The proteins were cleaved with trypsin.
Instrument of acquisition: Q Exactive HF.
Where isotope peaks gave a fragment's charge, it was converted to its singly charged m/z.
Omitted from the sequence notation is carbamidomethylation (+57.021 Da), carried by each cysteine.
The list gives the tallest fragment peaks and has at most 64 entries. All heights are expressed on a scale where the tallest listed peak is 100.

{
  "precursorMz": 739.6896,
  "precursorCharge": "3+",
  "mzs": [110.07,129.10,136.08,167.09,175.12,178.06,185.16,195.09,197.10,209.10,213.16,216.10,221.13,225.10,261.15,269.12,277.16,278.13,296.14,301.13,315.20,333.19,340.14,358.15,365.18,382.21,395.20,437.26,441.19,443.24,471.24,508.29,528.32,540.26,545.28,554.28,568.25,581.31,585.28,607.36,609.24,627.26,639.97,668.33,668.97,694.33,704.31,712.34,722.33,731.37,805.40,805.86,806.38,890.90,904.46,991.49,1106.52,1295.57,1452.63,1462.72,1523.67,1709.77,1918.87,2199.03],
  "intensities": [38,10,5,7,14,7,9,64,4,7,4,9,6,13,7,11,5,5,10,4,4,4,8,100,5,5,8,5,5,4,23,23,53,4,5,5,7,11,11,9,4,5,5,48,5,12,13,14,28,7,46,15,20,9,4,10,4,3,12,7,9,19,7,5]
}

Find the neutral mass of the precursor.
Applying (m/z − 1.00728) × 3 yields 2216.047 Da.

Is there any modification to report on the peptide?
Nope.

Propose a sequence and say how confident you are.
VLSHAVSAGSSDDSVHSTFASR, 99%

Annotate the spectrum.
110.07 imm H | 175.12 y1 | 185.16 a2 | 213.16 b2 | 216.10 internal SAG | 278.13 internal SHA-H2O | 296.14 internal SHA | 333.19 y3 | 395.20 internal SHAV | 437.26 b4 | 508.29 b5 | 581.31 y5 | 607.36 b6 | 668.33 y6 | 668.97 y20^3 | 805.40 y7 | 805.86 y16^2 | 890.90 y18^2 | 904.46 y8 | 991.49 y9 | 1106.52 y10 | 1295.57 b14-H2O | 1452.63 y14 | 1523.67 y15 | 1709.77 y17